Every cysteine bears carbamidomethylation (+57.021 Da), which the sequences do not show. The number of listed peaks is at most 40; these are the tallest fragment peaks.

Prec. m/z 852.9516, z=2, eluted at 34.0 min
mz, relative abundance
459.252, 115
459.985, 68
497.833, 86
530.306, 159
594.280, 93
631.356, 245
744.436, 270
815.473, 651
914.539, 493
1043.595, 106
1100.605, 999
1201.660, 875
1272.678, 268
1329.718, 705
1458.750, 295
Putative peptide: VFEGATGEVALTAGGGLR
Estimated confidence: 0.99
Formula: C74H121N21O25
Theoretical neutral mass: 1703.8842 Da
Mass error: +2.6 ppm
Intensity explained: 93%
From protein: Tocopherol cyclase, chloroplastic (VTE1, Q94FY7)
Location: 309-326
Taxon: Arabidopsis thaliana
Ion assignments: {"y6": 530.306, "y7": 631.356, "y8": 744.436, "y9": 815.473, "y10": 914.539, "y11": 1043.595, "y12": 1100.605, "y13": 1201.660, "y14": 1272.678, "y15": 1329.718, "y16": 1458.750}

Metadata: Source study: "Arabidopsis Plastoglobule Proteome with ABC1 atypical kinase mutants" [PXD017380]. Sampled organism(s): Arabidopsis thaliana. Sample conditions: strain: Col-0; time: 2.5 weeks growth; medium: soil, 16 hour photoperiod. Protein digestion was performed with trypsin. Instrument | Q Exactive.